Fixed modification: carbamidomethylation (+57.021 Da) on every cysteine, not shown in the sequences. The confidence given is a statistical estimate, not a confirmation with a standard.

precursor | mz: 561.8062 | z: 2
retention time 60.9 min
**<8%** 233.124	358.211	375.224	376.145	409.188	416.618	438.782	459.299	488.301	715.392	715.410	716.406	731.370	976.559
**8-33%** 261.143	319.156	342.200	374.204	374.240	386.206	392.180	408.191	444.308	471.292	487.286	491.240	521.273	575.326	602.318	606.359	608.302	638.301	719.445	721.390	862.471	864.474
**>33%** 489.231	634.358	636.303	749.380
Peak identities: y2 +LE = 261.143; y6 = 749.380; b3 +LIF = 374.240; b4 +P = 471.292; b5 +Y = 634.358; b7 +LD = 862.471; y6-H2O = 731.370; a5 = 606.359; internal LDL = 342.200; internal IFP = 358.211; internal PYL = 374.204; internal YLD = 392.180; internal FPY = 408.191; internal PYLD = 489.231; internal IFPY = 521.273; internal PYLDL = 602.318
ID: LIFPYLDLE (0.95)
Chemical formula: C56H83N9O15
Matched intensity: 55%
Measured neutral mass: 1121.598 Da
Peptide ends: one end was not made by the enzyme

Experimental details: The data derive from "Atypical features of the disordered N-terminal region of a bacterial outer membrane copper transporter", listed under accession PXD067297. Sample: Caulobacter vibrioides NA1000. Sample conditions: strain: NA1000; medium: PYE. The enzyme used for digestion was trypsin. Measurements were performed with timsTOF Pro as the instrument.